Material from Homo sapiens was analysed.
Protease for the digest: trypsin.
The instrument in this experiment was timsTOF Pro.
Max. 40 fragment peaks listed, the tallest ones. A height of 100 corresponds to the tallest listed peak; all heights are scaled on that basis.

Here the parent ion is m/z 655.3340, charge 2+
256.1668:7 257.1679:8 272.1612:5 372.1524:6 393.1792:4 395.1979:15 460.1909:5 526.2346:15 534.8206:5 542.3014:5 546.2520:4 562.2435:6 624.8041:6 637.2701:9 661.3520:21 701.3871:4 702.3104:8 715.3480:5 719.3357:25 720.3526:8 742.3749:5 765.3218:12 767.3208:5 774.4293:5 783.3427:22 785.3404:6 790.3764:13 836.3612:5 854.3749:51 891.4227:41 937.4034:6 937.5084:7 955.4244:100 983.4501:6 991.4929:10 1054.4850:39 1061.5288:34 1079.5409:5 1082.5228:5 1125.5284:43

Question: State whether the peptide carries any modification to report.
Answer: The answer is yes: oxidation on M10.

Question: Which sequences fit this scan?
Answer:
1. AIAVTAQEMM(ox)TK: 0.90
2. AIAVTAQEM(ox)MTK: 0.05

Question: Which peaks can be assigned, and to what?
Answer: 256.1668 b(3)+ | 272.1612 AVT internal | 395.1979 y(3)+ | 526.2346 y(4)+ | 637.2701 y(5)-H2O+ | 719.3357 y(6)-CH4SO+ | 765.3218 y(6)-H2O+ | 783.3427 y(6)+ | 790.3764 y(7)-CH4SO+ | 836.3612 y(7)-H2O+ | 854.3749 y(7)+ | 891.4227 y(8)-CH4SO+ | 937.4034 y(8)-H2O+ | 955.4244 y(8)+ | 1054.4850 y(9)+ | 1061.5288 y(10)-CH4SO+ | 1125.5284 y(10)+

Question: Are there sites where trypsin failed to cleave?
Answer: No.

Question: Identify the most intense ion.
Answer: The ion observed at m/z 955.4244 is y(8)+. It represents the last 8 residues (TAQEMMTK), charge 1+.

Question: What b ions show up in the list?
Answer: b3.